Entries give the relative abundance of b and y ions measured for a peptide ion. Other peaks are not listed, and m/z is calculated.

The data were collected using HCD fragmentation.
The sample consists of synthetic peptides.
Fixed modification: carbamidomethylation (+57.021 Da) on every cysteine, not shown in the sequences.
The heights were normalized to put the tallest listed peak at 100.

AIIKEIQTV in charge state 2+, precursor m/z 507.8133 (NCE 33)
pico 118.09 intens. 41 <y1>
pico 185.13 intens. 71 <b2>
pico 219.13 intens. 100 <y2>
pico 298.21 intens. 13 <b3>
pico 347.19 intens. 5 <y3>
pico 398.75 intens. 3 <b7++>
pico 426.31 intens. 8 <b4>
pico 449.27 intens. 3 <b8++>
pico 460.28 intens. 2 <y4>
pico 472.29 intens. 1 <y8++>
pico 555.35 intens. 46 <b5>
pico 589.32 intens. 1 <y5>
pico 668.43 intens. 48 <b6>
pico 717.41 intens. 15 <y6>
pico 796.49 intens. 25 <b7>
pico 830.50 intens. 28 <y7>
pico 897.54 intens. 4 <b8>

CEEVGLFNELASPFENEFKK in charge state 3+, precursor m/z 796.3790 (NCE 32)
pico 147.11 intens. 11 <y1>
pico 275.21 intens. 12 <y2>
pico 290.08 intens. 60 <b2>
pico 419.12 intens. 87 <b3>
pico 422.28 intens. 11 <y3>
pico 518.19 intens. 20 <b4>
pico 519.77 intens. 33 <y8++>
pico 563.28 intens. 19 <y9++>
pico 665.36 intens. 23 <y5>
pico 688.30 intens. 31 <b6>
pico 794.40 intens. 18 <y6>
pico 835.37 intens. 17 <b7>
pico 935.47 intens. 13 <y16++>
pico 941.47 intens. 15 <y7>
pico 949.41 intens. 13 <b8>
pico 1038.53 intens. 100 <y8>
pico 1078.45 intens. 24 <b9>
pico 1125.56 intens. 76 <y9>
pico 1196.59 intens. 68 <y10>
pico 1309.68 intens. 17 <y11>

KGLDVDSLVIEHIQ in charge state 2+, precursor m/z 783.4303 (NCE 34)
pico 147.08 intens. 32 <y1>
pico 186.12 intens. 10 <b2>
pico 260.16 intens. 47 <y2>
pico 299.21 intens. 23 <b3>
pico 397.22 intens. 86 <y3>
pico 414.23 intens. 44 <b4>
pico 414.73 intens. 4 <b8++>
pico 464.26 intens. 12 <b9++>
pico 513.30 intens. 21 <b5>
pico 520.80 intens. 7 <b10++>
pico 526.26 intens. 30 <y4>
pico 585.32 intens. 3 <b11++>
pico 628.33 intens. 24 <b6>
pico 639.35 intens. 28 <y5>
pico 653.85 intens. 89 <b12++>
pico 710.40 intens. 12 <b13++>
pico 715.36 intens. 11 <b7>
pico 738.41 intens. 14 <y6>
pico 828.45 intens. 43 <b8>
pico 851.50 intens. 5 <y7>
pico 927.51 intens. 79 <b9>
pico 938.53 intens. 12 <y8>
pico 1040.60 intens. 37 <b10>
pico 1053.56 intens. 16 <y9>
pico 1152.63 intens. 13 <y10>
pico 1169.64 intens. 100 <b11>
pico 1267.65 intens. 7 <y11>
pico 1306.70 intens. 10 <b12>
pico 1380.74 intens. 3 <y12>
pico 1419.78 intens. 2 <b13>
pico 1437.76 intens. 9 <y13>

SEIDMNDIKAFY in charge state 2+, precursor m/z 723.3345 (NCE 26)
pico 182.08 intens. 41 <y1>
pico 217.08 intens. 100 <b2>
pico 329.15 intens. 28 <y2>
pico 330.17 intens. 20 <b3>
pico 400.19 intens. 5 <y3>
pico 445.19 intens. 24 <b4>
pico 501.24 intens. 4 <y8++>
pico 523.74 intens. 2 <b9++>
pico 528.28 intens. 36 <y4>
pico 559.26 intens. 19 <b10++>
pico 576.23 intens. 8 <b5>
pico 615.30 intens. 18 <y10++>
pico 632.80 intens. 4 <b11++>
pico 641.37 intens. 15 <y5>
pico 679.82 intens. 1 <y11++>
pico 690.28 intens. 3 <b6>
pico 756.39 intens. 14 <y6>
pico 805.30 intens. 11 <b7>
pico 870.44 intens. 32 <y7>
pico 918.39 intens. 12 <b8>
pico 1001.48 intens. 27 <y8>
pico 1046.48 intens. 4 <b9>
pico 1116.50 intens. 60 <y9>
pico 1117.52 intens. 66 <b10>
pico 1229.59 intens. 23 <y10>
pico 1264.59 intens. 20 <b11>

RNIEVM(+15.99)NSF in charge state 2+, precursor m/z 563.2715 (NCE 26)
pico 166.09 intens. 23 <y1>
pico 253.12 intens. 27 <y2>
pico 271.15 intens. 2 <b2>
pico 306.68 intens. 3 <b5++>
pico 367.16 intens. 14 <y3>
pico 380.19 intens. 32 <b6++>
pico 384.24 intens. 13 <b3>
pico 437.22 intens. 20 <b7++>
pico 480.73 intens. 100 <b8++>
pico 513.28 intens. 32 <b4>
pico 514.20 intens. 11 <y4>
pico 612.35 intens. 70 <b5>
pico 613.27 intens. 3 <y5>
pico 759.38 intens. 91 <b6>
pico 873.42 intens. 42 <b7>
pico 960.46 intens. 29 <b8>